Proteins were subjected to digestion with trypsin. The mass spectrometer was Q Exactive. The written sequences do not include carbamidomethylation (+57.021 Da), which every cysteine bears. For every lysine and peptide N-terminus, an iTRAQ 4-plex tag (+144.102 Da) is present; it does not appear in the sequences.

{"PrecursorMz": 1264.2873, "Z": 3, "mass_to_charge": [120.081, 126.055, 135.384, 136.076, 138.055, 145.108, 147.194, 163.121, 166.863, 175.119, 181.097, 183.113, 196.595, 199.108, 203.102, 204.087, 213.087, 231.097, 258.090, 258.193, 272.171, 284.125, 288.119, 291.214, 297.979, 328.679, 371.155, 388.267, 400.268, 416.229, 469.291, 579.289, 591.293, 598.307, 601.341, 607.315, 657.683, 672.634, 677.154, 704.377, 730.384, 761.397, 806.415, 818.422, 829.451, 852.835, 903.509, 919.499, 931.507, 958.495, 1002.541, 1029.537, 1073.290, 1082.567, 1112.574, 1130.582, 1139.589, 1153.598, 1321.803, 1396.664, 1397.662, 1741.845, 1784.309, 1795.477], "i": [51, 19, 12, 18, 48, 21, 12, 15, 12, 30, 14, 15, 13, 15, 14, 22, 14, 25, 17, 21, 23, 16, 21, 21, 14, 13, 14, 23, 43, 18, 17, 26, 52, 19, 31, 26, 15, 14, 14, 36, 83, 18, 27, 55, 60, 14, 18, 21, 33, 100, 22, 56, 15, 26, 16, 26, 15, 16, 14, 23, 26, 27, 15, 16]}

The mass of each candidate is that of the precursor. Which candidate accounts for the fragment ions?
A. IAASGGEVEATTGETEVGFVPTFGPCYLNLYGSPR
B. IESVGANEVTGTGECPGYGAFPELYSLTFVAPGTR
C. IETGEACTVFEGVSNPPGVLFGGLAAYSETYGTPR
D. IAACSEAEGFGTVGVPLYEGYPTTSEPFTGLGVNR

Best fit: A

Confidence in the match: 0.99
What each peak is:
b9: 958.495
b7: 730.384
b8: 829.451
b10: 1029.537
immonium F: 120.081
b3: 400.268
b6: 601.341
y1: 175.119
y7: 806.415
y15: 1741.845
y9: 1082.567
b11: 1130.582
y12 isotope: 1397.662
y5: 579.289
internal ET: 231.097
y12: 1396.664
y2: 272.171
y8: 919.499
b1: 258.193
internal TGE: 288.119
tag ion: 145.108
y4: 416.229
immonium Y: 136.076
internal PC: 258.090
b4-H2O: 469.291
b11-H2O: 1112.574
internal PT: 199.108
internal TT: 203.102
internal ET-H2O: 213.087
internal PT-H2O: 181.097